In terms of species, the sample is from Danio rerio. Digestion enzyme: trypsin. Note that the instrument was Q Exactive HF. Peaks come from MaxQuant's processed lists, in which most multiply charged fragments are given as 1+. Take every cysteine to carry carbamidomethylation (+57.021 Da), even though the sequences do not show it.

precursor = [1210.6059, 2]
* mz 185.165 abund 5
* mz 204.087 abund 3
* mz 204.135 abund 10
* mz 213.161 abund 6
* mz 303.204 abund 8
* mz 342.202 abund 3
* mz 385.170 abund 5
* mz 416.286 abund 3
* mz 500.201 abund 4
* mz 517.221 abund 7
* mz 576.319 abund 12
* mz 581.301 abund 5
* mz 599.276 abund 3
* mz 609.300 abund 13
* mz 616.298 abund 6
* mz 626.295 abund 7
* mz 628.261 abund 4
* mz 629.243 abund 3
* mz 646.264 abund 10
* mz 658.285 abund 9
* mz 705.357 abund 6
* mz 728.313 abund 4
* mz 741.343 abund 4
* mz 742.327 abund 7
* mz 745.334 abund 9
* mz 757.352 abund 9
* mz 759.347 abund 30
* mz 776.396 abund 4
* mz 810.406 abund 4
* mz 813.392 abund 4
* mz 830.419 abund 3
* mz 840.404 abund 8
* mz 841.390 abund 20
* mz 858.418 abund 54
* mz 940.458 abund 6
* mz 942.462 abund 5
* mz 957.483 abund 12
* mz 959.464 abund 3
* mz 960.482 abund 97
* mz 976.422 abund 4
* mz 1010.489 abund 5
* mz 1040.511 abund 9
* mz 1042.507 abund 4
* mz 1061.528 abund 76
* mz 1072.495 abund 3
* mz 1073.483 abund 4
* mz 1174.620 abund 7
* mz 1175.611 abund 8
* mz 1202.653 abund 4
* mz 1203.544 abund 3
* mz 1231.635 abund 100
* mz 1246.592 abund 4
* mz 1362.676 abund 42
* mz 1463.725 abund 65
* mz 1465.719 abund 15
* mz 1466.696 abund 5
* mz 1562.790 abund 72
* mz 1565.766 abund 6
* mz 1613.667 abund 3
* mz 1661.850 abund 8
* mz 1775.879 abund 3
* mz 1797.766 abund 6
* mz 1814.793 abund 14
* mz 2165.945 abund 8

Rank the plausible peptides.
VIESSENVVTMGITPSAECIVGK
Confidence: almost certain, 99%

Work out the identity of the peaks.
204.135 [y2], 303.204 [y3], 416.286 [y4], 576.319 [y5], 705.357 [y6], 776.396 [y7], 960.482 [y9], 1061.528 [y10], 1174.620 [y11], 1231.635 [y12], 1362.676 [y13], 1463.725 [y14], 1562.790 [y15], 1661.850 [y16], 1775.879 [y17], 213.161 [b2], 342.202 [b3], 759.347 [b7], 858.418 [b8], 957.483 [b9], 1246.592 [b12], 942.462 [y9-H2O], 741.343 [b7-H2O], 742.327 [b7-NH3], 840.404 [b8-H2O], 841.390 [b8-NH3], 940.458 [b9-NH3], 1040.511 [b10-H2O], 185.165 [a2], 830.419 [a8], 385.170 [PSAE internal], 658.285 [PSAECI internal]